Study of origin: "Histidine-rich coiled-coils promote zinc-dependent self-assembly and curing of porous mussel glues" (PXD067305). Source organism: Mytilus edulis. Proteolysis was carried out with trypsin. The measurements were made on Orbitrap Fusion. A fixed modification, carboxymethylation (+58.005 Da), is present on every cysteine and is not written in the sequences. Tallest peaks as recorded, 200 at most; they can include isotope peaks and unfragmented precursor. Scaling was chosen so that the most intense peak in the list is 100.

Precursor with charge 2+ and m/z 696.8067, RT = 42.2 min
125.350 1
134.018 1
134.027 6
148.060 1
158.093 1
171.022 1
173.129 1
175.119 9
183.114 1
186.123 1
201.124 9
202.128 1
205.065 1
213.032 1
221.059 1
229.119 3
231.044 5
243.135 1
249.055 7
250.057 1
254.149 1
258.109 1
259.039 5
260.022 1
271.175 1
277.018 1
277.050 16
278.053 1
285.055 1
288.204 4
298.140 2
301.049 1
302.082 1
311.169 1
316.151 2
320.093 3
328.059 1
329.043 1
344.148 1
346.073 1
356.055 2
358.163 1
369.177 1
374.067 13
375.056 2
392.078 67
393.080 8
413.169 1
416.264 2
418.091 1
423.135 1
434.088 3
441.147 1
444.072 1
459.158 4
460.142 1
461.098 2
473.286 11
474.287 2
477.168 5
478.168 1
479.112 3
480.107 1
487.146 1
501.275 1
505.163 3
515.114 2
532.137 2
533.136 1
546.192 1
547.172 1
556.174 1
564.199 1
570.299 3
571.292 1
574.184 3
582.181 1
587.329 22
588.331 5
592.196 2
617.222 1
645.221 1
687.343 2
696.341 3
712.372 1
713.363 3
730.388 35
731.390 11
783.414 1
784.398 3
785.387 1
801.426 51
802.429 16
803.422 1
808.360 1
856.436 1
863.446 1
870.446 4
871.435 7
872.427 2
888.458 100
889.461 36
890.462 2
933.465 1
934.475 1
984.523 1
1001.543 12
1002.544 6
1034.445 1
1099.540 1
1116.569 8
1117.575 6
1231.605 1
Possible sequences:
- CDDLSAE[Methyl]NGQLR, 0.90
Bonds covered: 11 of 11
Observed mass: 1391.599 Da
Order not fixed by the main ion series: none
Ions assigned: {"175.119": "y1 +R", "288.204": "y2 +L", "416.264": "y3 +Q", "473.286": "y4 +G", "587.329": "y5 +N", "730.388": "y6 +E[Methyl]", "801.426": "y7 +A", "888.458": "y8 +S", "1001.543": "y9 +L", "501.275": "y9^2+", "1116.569": "y10 +D", "1231.605": "y11 +D", "277.050": "b2 +CD", "392.078": "b3 +D", "505.163": "b4 +L", "592.196": "b5 +S", "158.093": "y1-NH3", "271.175": "y2-NH3", "570.299": "y5-NH3", "712.372": "y6-H2O", "713.363": "y6-NH3", "783.414": "y7-H2O", "784.398": "y7-NH3", "870.446": "y8-H2O", "871.435": "y8-NH3", "984.523": "y9-NH3", "1099.540": "y10-NH3", "259.039": "b2-H2O", "374.067": "b3-H2O", "574.184": "b5-H2O", "645.221": "b6-H2O", "134.027": "a1", "249.055": "a2", "477.168": "a4", "564.199": "a5", "173.129": "int(LS-CO)", "183.114": "int(LS-H2O)", "201.124": "int(LS)", "229.119": "int(DL)", "258.109": "int(E[Methyl]N)", "298.140": "int(DLS-H2O)", "316.151": "int(DLS)", "344.148": "int(DDL)", "202.128": "int(LS) isotope", "250.057": "a2 isotope", "278.053": "b2 isotope", "393.080": "b3 isotope", "474.287": "y4 isotope", "478.168": "a4 isotope", "588.331": "y5 isotope", "731.390": "y6 isotope", "802.429": "y7 isotope", "889.461": "y8 isotope", "890.462": "y8 2nd isotope", "1002.544": "y9 isotope", "1117.575": "y10 isotope"}